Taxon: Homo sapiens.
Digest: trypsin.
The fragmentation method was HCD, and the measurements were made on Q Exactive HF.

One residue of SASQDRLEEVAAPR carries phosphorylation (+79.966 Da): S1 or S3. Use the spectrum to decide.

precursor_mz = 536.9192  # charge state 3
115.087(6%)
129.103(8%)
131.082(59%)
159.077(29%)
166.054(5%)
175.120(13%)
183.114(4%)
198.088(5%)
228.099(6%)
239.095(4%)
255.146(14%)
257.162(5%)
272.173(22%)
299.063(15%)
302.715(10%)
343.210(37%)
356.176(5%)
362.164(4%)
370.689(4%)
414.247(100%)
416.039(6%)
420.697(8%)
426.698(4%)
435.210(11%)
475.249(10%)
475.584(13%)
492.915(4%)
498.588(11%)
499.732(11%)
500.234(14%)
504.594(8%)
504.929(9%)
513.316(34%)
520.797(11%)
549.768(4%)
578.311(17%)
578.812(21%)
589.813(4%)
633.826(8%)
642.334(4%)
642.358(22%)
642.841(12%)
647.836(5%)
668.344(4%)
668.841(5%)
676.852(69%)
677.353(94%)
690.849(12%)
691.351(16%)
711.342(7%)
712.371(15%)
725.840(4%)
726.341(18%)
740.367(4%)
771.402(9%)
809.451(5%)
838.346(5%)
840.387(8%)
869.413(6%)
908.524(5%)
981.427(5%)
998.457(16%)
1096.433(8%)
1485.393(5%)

b2 at 159.077 and y12++ at 725.840 will fit S3 but will not fit S1. It is on S3, making the peptide SAS(ph)QDRLEEVAAPR.

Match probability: 0.99
What each peak is: a2 = 131.082, b2 = 159.077, y1 = 175.120, b3-H3PO4 = 228.099, y2-NH3 = 255.146, y5++ = 257.162, y2 = 272.173, y3 = 343.210, b7-H3PO4++ = 370.689, y4 = 414.247, b8-H3PO4++ = 435.210, b9-H3PO4++ = 499.732, b9-H3PO4++ 13C = 500.234, y5 = 513.316, y9++ = 520.797, y10++ = 578.311, y10++ 13C = 578.812, y11-NH3++ = 633.826, y11++ = 642.334, y6 = 642.358, y12-H3PO4++ = 676.852, y12-H3PO4++ 13C = 677.353, y13-H3PO4++ = 712.371, y12++ = 725.840, b7-H3PO4 = 740.367, y7 = 771.402, b7 = 838.346, b8-H3PO4 = 869.413, b9-H3PO4 = 998.457, b9 = 1096.433